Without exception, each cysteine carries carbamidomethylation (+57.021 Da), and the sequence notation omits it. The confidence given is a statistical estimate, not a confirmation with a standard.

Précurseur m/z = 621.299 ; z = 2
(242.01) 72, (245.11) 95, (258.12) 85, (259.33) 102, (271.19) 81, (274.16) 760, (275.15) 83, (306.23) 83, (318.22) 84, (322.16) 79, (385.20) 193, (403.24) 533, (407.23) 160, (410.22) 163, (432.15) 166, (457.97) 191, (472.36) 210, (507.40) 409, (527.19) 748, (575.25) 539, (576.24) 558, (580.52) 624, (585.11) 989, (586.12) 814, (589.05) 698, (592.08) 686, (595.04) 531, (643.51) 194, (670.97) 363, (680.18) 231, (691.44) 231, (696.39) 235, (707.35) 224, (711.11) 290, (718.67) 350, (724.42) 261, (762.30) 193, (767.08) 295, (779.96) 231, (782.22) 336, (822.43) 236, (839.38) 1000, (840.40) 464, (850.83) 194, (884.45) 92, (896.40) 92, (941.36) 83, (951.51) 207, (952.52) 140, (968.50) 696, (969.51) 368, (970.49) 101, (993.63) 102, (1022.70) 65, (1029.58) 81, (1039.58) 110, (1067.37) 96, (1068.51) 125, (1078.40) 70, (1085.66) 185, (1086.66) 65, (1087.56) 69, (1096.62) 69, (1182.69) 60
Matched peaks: y2+ (274.16), y3-H2O+ (385.20), y3+ (403.24), b3+ (432.15), b5-NH3+ (707.35), b5+ (724.42), b6-NH3+ (822.43), b6+ (839.38), b6+ isotope (840.40), b7-NH3+ (951.51), b7-NH3+ isotope (952.52), b7+ (968.50), b7+ isotope (969.51), b8+ (1067.37), y8-NH3+ (1068.51), y8+ (1085.66), y8+ isotope (1086.66)
First choice: RFQYEDEVR
Chance of being right: 99%
Next best: none
Modifications: none | Share of listed intensity explained: 32% | Backbone bonds with an ion: 6 of 8 | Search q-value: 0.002 | Residues whose order the peaks leave open: F2-Q3, Y4-E5

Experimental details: The sample was taken from Arabidopsis thaliana. Enzymatic digestion was performed using trypsin. Mass spectrometer used: LTQ Orbitrap Velos. Fragment tolerance: 0.5 m/z.